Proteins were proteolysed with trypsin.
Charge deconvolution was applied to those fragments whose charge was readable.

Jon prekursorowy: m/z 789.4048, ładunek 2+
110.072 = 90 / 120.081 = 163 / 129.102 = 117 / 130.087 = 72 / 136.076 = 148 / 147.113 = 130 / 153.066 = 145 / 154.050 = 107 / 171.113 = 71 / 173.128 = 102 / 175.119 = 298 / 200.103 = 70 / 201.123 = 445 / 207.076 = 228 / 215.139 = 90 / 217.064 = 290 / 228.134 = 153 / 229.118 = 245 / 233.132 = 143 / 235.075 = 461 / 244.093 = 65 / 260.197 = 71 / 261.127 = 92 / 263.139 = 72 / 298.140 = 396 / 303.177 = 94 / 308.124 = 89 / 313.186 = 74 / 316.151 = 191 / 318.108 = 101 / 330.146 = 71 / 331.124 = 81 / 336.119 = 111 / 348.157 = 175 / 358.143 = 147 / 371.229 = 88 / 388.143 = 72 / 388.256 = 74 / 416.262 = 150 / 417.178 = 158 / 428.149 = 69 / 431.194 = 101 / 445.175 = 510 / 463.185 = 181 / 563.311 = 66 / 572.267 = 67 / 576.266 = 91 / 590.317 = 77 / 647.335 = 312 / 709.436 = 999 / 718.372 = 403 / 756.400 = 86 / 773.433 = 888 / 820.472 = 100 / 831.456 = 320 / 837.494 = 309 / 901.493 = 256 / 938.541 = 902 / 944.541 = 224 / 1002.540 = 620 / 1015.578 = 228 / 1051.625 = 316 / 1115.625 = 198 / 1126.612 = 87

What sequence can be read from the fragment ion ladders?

Charge 2+ and m/z 789.4048 put the neutral mass of the precursor at 1576.795 Da.

The y-ion series, read from the C-terminus, with a start of 19.018 (water plus a proton):
y1 175.119: +156.101 = R
y2 303.177: +128.058 = Q
y3 416.262: +113.085 = L/I
y(n) 773.433: +357.171 = a stretch that the mass alone does not identify
y(n) 901.493: +128.060 = Q
y(n) 1002.540: +101.047 = T
y(n) 1115.625: +113.085 = L/I
From the final y ion to the whole peptide (MH+): 462.18 = a stretch that the mass alone does not identify

b series read N-terminus first; origin at a proton (1.007):
b2 229.118: +228.111 = a gap (could be D + L/I, or E + V, or M + P, in either order)
b3 316.151: +87.033 = S
b4 463.185: +147.034 = M(+15.99)
b5 576.266: +113.081 = L/I

What the steps support is {228.111}SM[Oxidation]LTQ{357.171}LQR; they leave the rest open. Mass does not tell L from I, so L stands for either.

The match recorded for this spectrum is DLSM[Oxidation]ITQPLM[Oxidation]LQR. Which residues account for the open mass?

228.111: DL, 228.111 by calculation
357.171: PLM[Oxidation], 357.172 by calculation
Whole peptide: calculated 1576.795 Da, measured 1576.795.

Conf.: very strong
Fragment ions:
mz,ion
175.12,y1
201.12,a2
229.12,b2
298.14,b3-18
303.18,y2
316.15,b3
330.15,internal LSM[Oxidation]-18
348.16,internal LSM[Oxidation]
416.26,y3
445.18,b4-18
463.19,b4
576.27,b5
709.44,y6-64
756.40,y6-17
773.43,y6
837.49,y7-64
901.49,y7
938.54,y8-64
1002.54,y8
1051.63,y9-64
1115.63,y9